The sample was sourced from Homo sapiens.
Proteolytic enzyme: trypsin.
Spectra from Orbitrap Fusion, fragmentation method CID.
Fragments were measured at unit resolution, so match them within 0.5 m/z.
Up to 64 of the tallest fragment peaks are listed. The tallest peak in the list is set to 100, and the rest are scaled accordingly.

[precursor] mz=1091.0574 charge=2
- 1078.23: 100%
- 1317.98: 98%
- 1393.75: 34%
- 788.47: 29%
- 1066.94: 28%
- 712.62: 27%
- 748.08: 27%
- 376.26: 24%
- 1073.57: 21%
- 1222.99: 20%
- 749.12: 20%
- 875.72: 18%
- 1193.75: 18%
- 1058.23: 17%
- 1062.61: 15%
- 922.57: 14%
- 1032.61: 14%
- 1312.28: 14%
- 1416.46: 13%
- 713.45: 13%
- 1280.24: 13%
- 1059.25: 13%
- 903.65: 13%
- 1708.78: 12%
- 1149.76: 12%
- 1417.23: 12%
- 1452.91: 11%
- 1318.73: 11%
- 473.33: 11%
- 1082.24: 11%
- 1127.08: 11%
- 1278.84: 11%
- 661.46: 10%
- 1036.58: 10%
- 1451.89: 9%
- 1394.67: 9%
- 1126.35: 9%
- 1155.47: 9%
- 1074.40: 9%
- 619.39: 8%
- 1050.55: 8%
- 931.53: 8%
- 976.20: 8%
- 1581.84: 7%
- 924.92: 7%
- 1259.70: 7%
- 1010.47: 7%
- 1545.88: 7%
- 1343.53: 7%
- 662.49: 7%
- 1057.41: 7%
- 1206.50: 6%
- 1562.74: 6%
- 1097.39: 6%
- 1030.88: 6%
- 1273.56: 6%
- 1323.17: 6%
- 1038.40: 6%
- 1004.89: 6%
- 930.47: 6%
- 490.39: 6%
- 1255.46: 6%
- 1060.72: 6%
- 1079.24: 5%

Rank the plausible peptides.
1. [TMT6plex]-LFESSENIEDSNNPK[TMT6plex]	99%

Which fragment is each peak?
[(376.26, "y(1)"), (473.33, "y(2)"), (788.47, "y(5)"), (903.65, "y(6)"), (1032.61, "y(7)"), (1259.70, "y(9)"), (1562.74, "y(12)"), (490.39, "b(2)"), (619.39, "b(3)"), (922.57, "b(6)"), (1036.58, "b(7)"), (1149.76, "b(8)"), (1278.84, "b(9)"), (1393.75, "b(10)"), (1708.78, "b(13)"), (1545.88, "y(12)-NH3"), (1082.24, "p-H2O^2"), (1394.67, "b(10)+i")]

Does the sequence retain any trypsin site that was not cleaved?
Count: 0.

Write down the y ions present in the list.
y1, y2, y5, y6, y7, y9 and y12.

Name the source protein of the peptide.
Protein EVI2B (EVI2B, P34910), residues 291 to 305.